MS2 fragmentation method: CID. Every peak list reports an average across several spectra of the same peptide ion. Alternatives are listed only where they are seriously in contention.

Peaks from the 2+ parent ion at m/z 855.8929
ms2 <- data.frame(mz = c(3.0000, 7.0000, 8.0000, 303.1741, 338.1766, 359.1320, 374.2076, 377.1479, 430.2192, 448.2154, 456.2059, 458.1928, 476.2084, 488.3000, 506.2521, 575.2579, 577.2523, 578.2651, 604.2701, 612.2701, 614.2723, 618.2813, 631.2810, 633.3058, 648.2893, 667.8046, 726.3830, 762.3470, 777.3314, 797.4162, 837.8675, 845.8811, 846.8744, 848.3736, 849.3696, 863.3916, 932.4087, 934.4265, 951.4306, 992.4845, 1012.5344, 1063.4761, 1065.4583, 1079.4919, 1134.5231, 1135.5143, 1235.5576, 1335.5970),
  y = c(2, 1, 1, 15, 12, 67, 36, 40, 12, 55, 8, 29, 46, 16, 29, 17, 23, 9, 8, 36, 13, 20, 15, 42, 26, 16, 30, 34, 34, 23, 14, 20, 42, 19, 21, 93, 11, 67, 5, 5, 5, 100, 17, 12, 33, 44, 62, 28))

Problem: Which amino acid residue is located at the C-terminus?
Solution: R, that is, arginine.

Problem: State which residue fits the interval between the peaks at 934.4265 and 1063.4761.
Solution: Between the peaks lies a gap of 129.0496, matching glutamate (E), for which the residue mass is 129.0426.

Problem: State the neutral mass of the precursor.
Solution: Applying (m/z − 1.00728) × 2 yields 1709.771 Da.

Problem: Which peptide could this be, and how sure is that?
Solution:
1. SMSAVTAEATEQMAQR: high

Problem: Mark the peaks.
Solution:
303.1741,y(2)
359.1320,b(4)-H2O
374.2076,y(3)
377.1479,b(4)
448.2154,a(5)
458.1928,b(5)-H2O
476.2084,b(5)
577.2523,b(6)
578.2651,b(6) M+1
618.2813,y(11)^2
633.3058,y(5)
648.2893,b(7)
667.8046,y(12)^2
762.3470,y(6)
777.3314,b(8)
846.8744,p-H2O^2
848.3736,b(9)
863.3916,y(7)
934.4265,y(8)
1063.4761,y(9)
1134.5231,y(10)
1135.5143,y(10) M+1
1235.5576,y(11)

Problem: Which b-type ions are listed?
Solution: b4, b5, b6, b7, b8 and b9.

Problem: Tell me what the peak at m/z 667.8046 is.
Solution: Ion y(12)^2 is the peak at m/z 667.8046: the last 12 residues (VTAEATEQMAQR), charge 2+.